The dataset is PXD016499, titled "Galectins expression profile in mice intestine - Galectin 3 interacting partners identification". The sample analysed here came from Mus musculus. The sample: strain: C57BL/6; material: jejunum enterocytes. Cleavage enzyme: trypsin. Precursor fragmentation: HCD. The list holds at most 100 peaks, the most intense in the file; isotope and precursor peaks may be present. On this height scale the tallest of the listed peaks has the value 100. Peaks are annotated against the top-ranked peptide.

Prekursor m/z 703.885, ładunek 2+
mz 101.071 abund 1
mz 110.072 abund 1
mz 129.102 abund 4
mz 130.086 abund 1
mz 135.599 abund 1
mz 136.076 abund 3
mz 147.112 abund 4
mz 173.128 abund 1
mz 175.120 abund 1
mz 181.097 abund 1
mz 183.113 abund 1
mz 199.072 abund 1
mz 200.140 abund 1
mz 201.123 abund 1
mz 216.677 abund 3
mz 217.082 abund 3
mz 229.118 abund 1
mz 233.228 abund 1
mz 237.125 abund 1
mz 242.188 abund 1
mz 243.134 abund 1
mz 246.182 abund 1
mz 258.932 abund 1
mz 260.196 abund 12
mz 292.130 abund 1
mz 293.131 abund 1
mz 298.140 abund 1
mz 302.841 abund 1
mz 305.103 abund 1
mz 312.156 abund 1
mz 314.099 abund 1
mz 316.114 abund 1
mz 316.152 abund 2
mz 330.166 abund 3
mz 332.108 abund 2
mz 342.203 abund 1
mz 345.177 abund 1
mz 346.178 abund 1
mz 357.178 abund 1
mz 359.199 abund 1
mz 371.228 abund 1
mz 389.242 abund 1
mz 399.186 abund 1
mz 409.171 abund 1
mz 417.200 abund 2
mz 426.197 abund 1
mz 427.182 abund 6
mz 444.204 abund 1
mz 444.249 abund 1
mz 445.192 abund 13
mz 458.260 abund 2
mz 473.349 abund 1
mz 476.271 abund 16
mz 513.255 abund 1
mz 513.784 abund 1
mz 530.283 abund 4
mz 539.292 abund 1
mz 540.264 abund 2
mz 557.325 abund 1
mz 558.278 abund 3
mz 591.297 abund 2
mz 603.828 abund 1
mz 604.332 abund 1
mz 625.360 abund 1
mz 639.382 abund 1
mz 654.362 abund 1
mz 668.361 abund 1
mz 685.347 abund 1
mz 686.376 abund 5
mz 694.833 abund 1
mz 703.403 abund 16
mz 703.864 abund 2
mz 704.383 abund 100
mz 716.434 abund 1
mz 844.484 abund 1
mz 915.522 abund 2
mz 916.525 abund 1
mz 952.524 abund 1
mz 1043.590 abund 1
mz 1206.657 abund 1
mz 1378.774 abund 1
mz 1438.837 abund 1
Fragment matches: y1 = 147.11, y1-18 = 129.10, immonium Y = 136.08, y8 = 915.52, y8^2+ = 458.26, y1-17 = 130.09, y2 = 246.18, b2 = 201.12, y10^2+ = 603.83, a2 = 173.13, y8 13C = 916.53, y11^2+ = 654.36, y10 = 1206.66, y9-17^2+ = 513.78, y7 = 844.48, y4 = 473.35, y9 = 1043.59, y10^2+ 13C = 604.33, y6 = 716.43, immonium Q = 101.07, b2-18 = 183.11
Candidate sequences:
- VTYQAQQDKVVK (confidence 0.99)
Share of listed intensity explained: 11%
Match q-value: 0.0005
From protein: Microsomal triglyceride transfer protein large subunit (Mttp, O08601)
Position in protein: 176-187
Organism: Mus musculus
Measured neutral mass: 1405.755 Da